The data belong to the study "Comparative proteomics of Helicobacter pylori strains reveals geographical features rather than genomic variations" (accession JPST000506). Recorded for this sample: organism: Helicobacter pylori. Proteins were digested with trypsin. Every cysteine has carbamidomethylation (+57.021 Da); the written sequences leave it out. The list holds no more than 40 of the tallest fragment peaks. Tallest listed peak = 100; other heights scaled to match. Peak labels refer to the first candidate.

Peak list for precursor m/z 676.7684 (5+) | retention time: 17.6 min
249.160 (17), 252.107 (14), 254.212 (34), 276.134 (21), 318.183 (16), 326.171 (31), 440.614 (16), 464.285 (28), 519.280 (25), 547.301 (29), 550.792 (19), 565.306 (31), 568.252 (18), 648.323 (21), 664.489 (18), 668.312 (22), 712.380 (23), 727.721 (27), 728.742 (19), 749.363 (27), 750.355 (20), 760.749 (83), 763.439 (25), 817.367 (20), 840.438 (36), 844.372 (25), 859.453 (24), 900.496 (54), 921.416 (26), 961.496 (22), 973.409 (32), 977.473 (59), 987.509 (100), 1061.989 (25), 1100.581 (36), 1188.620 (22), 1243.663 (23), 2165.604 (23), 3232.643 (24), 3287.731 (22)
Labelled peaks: {"y4": 464.285, "y7": 763.439, "y8": 900.496, "y9^2": 519.280, "y19^3": 727.721, "y20^3": 760.749, "b5": 565.306, "b6": 712.380, "b7": 840.438, "b8": 987.509, "b9": 1100.581, "b9^2": 550.792, "y11-H2O^2": 648.323, "b5-H2O": 547.301, "int. NH": 252.107, "int. FQ": 276.134, "int. FGI": 318.183}
Rank 1: VNHTIFQFLVNVGIRTNIFEHHGIEFGIK
Match confidence: 90%
Could also be: none found
Modifications: none
Elemental formula: C158H239N43O40
Calculated mass: 3378.7989 Da
Precursor mass error: +2.0 ppm
Observed mass: 3378.806 Da
Residues whose order the peaks leave open: V1-I5, N11-E20, G23-E25, F26-K29